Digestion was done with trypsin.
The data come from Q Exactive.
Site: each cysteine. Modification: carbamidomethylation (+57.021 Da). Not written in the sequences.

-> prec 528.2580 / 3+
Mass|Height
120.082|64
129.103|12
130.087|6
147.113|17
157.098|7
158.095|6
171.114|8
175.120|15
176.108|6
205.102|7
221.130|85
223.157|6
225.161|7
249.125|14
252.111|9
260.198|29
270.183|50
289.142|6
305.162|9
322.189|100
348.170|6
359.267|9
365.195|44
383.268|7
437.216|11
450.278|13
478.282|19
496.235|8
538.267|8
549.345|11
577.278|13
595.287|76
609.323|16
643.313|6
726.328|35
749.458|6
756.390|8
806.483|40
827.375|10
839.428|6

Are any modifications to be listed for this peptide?
No, none.

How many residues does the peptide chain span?
Residues: 13.

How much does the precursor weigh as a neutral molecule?
1581.752 Da = 3 × (m/z − 1.00728).

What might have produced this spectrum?
INHIMFTMGTDFR (almost certain, 99%)

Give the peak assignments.
immonium F at 120.082, y1-17 at 158.095, y1 at 175.120, internal FT-28 at 221.130, internal FT at 249.125, internal NH at 252.111, y5-18(2+) at 289.142, b5(2+) at 305.162, y2 at 322.189, b3-17 at 348.170, b3 at 365.195, y3 at 437.216, b4 at 478.282, internal NHIM at 496.235, y4 at 538.267, y5-18 at 577.278, y5 at 595.287, b5 at 609.323, y6 at 726.328, b6 at 756.390, y7 at 827.375, b7-18 at 839.428